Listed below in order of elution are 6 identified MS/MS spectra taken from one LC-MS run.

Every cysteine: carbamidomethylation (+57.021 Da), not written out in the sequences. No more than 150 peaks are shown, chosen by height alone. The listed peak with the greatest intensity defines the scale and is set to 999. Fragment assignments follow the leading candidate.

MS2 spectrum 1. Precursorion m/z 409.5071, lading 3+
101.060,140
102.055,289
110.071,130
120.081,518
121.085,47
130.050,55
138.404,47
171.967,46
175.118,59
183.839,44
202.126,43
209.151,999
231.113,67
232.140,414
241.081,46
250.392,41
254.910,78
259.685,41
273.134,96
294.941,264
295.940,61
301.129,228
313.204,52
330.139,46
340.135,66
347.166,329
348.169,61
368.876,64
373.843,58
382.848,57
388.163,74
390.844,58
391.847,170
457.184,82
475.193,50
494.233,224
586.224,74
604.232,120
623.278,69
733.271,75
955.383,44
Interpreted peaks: y1 = 175.118; y2 = 232.140; y3 = 347.166; y4 = 494.233; y5 = 623.278; b2 = 301.129; b3 = 388.163; b4 = 475.193; b5 = 604.232; b6 = 733.271; y3-17 = 330.139; b4-18 = 457.184; b5-18 = 586.224; a2 = 273.134; immonium E = 102.055; immonium H = 110.071; immonium F = 120.081; immonium F 13C = 121.085; y3 13C = 348.169
Best match: HYSSEEFN[Deamidated]GR, 0.99
Mods: deamidation on N8; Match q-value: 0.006

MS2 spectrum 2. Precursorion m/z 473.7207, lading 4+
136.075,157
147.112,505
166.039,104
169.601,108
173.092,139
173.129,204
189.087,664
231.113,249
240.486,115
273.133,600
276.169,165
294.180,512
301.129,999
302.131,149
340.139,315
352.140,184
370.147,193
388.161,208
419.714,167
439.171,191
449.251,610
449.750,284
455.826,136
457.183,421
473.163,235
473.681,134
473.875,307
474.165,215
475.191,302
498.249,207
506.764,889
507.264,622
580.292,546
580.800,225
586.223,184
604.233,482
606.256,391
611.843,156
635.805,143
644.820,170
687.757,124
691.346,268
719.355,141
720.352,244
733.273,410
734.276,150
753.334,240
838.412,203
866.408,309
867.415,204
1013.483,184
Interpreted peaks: y1 = 147.112; y2 = 294.180; y7^2 = 449.251; y8^2 = 506.764; y9^2 = 580.292; y10^2 = 644.820; b2 = 301.129; b3 = 388.161; b5 = 604.233; b6 = 733.273; y2-18 = 276.169; y8-17^2 = 498.249; y10-18^2 = 635.805; b3-18 = 370.147; b4-18 = 457.183; b5-18 = 586.223; a2 = 273.133; immonium Y = 136.075; b2 13C = 302.131; y7^2 13C = 449.750; y8^2 13C = 507.264; b6 13C = 734.276
Best match: HYSSEEFN[Deamidated]GRYNIFK, 0.95
Mods: deamidation on N8; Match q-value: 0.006; From protein: Cysteine proteinase 7 (cprG, Q94504); Position in protein: 40-54; Species: Dictyostelium discoideum

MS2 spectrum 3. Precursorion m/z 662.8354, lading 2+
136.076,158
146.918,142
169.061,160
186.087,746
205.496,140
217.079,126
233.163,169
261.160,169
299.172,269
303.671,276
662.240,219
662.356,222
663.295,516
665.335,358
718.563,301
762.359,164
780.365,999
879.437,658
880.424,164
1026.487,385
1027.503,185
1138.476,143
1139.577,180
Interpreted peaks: y6 = 665.335; y7 = 780.365; y8 = 879.437; y9 = 1026.487; y10 = 1139.577; b2 = 186.087; b3 = 299.172; b8 = 880.424; b2-17 = 169.061; LF-28 internal = 233.163; LF internal = 261.160; immonium Y = 136.076
Best match: GQLFVN[Deamidated]GYNVGR, 0.99
Mods: deamidation on N6; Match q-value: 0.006; From protein: Beta-galactosidase 1 (glb1, Q54GE1); Position in protein: 613-624; Species: Dictyostelium discoideum

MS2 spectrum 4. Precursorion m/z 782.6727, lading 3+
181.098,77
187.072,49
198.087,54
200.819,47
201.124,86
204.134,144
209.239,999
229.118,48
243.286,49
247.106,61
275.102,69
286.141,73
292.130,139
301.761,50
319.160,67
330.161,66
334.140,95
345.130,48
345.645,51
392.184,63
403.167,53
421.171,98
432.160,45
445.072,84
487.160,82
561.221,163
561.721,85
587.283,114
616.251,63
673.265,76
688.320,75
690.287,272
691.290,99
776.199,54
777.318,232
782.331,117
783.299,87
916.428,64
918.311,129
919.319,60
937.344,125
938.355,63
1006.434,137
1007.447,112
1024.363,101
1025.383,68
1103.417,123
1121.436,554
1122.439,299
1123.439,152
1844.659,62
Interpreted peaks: y2 = 204.134; y3 = 319.160; y6 = 690.287; y6^2 = 345.645; y7 = 777.318; y8 = 937.344; y10 = 1121.436; y10^2 = 561.221; y6-17 = 673.265; y10-18 = 1103.417; b3-18 = 198.087; b6-18 = 587.283; GE internal = 187.072; TV internal = 201.124; VE internal = 229.118; YQ internal = 292.130; GEF internal = 334.140; EYQ internal = 421.171; PNCN[Deamidated] internal = 487.160; y10^2 13C = 561.721; y6 13C = 691.290; y8 13C = 938.355; y10 13C = 1122.439; y10 13C2 = 1123.439
Best match: GTGEFLTVEYQPSCSPNCN[Deamidated]GK, 0.90
Mods: deamidation on N19; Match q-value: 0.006; From protein: Dipeptidyl aminopeptidase (DDB_G0275693, Q95UC5); Position in protein: 205-225; Species: Dictyostelium discoideum

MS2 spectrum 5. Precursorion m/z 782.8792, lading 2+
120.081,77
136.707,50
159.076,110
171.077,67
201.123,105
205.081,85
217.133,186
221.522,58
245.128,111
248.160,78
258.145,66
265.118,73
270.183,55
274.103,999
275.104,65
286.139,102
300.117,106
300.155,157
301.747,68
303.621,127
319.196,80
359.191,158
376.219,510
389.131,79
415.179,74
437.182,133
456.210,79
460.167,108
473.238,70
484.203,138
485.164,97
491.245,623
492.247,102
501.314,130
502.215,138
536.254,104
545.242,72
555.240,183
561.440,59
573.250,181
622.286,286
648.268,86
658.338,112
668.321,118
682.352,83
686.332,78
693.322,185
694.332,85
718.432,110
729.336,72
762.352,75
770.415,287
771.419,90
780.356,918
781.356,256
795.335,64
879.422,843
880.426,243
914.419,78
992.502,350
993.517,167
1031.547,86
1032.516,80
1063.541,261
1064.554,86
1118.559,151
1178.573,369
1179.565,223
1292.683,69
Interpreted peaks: y2 = 248.160; y3 = 319.196; y4 = 376.219; y5 = 491.245; y6 = 622.286; y7 = 693.322; y8 = 780.356; y9 = 879.422; y10 = 992.502; y11 = 1063.541; y12 = 1178.573; b2 = 159.076; b3 = 274.103; b5 = 502.215; b6 = 573.250; b7 = 686.332; y4-17 = 359.191; y5-18 = 473.238; y8-18 = 762.352; b5-18 = 484.203; b6-18 = 555.240; b7-18 = 668.321; a7 = 658.338; VSA internal = 258.145; GDI internal = 286.139; IDA internal = 300.155; DIDA internal = 415.179; b3 13C = 275.104; y5 13C = 492.247; y8 13C = 781.356; y9 13C = 880.426
Best match: TGDIDALVSAMN[Deamidated]GATK, 0.99
Mods: deamidation on N12; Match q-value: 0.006; From protein: Phospholipase D Z (pldZ, Q54SA1); Position in protein: 257-272; Species: Dictyostelium discoideum

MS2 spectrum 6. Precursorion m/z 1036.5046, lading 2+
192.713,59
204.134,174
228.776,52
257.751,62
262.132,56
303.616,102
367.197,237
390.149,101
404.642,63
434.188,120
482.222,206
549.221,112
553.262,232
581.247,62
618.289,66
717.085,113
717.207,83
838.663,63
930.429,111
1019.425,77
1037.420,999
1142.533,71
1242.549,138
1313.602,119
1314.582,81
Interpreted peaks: y2 = 204.134; y3 = 367.197; y4 = 482.222; y5 = 553.262; y11 = 1242.549; y12 = 1313.602; y17^2 = 930.429; PSSFQA internal = 618.289
Best match: VIPSSFQATCDSLIAN[Deamidated]YGK, 0.90
Mods: deamidation on N16; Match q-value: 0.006; From protein: Saposin B domain-containing protein (DDB_G0286651, Q54LG3); Position in protein: 59-77; Species: Dictyostelium discoideum

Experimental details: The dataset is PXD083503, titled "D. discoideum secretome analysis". The sample analysed here came from Dictyostelium discoideum. The sample: material: culture supernatant (secretome); treatment: starvation; time: 6 h; medium: phosphate buffer-sorbitol with 100 µM CaCl2. The peptides result from digestion with trypsin. Instrument used: Q Exactive.